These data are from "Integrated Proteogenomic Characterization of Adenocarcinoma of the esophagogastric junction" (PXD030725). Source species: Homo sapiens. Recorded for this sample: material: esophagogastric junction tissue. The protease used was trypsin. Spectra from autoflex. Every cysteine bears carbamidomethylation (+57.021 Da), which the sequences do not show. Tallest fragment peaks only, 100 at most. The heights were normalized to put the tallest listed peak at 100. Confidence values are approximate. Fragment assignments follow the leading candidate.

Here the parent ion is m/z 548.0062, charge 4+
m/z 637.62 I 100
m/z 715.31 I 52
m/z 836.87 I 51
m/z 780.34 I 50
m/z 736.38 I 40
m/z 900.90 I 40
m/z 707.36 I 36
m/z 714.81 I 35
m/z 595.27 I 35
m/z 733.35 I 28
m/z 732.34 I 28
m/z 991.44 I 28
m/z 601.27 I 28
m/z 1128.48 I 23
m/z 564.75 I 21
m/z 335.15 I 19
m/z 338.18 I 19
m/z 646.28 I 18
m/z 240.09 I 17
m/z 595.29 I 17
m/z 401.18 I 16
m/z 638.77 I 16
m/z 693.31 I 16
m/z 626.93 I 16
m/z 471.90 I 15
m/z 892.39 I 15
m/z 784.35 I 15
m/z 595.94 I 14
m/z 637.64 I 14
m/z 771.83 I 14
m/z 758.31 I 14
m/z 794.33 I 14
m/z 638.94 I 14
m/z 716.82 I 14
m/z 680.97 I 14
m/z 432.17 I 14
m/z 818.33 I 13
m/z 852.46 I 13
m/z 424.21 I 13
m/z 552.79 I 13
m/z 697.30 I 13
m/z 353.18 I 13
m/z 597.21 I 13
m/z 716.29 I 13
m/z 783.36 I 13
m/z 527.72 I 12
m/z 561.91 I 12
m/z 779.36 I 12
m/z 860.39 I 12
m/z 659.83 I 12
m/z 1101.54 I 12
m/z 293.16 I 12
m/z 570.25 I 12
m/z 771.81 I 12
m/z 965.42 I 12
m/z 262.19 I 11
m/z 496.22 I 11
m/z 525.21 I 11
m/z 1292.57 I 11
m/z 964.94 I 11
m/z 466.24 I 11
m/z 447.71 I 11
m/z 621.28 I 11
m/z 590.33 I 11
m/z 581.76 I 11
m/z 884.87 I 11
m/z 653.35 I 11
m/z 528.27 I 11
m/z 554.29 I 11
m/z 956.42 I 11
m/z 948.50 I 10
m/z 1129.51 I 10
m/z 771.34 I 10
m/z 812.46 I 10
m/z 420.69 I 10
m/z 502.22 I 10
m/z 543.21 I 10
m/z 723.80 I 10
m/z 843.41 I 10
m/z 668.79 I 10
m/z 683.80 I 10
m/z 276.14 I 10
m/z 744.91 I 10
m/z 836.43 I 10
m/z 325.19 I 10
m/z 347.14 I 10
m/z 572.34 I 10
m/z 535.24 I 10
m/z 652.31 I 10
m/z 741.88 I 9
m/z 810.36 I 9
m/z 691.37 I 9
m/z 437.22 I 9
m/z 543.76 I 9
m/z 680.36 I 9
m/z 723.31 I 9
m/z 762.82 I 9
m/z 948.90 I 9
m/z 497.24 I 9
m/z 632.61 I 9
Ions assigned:
y(2): 338.18
int. MHY: 432.17
y(3): 466.24
y(7)^2: 496.22
precursor-NH3^4: 543.76
y(8)^2: 564.75
y(4): 595.29
y(9)^2: 646.28
y(10)^2: 714.81
y(5)-NH3: 715.31
y(5): 732.34
y(11)-H2O^2: 771.34
y(11)-NH3^2: 771.83
y(11)^2: 780.34
y(12)^2: 836.87
y(6): 860.39
y(13)-NH3^2: 892.39
y(13)^2: 900.90
y(14)-NH3^2: 956.42
y(14)^2: 964.94
y(7): 991.44
y(8): 1128.48
Peptide matches:
1. LFQQIMHYHMQHEQYR [very high, 99%]
Mods: none
Molecular formula: C98H141N29O25S2
Precursor error: -6.3 ppm
Protein match: Vacuolar protein sorting-associated protein 11 homolog (VPS11, Q9H270)
Protein's organism: Homo sapiens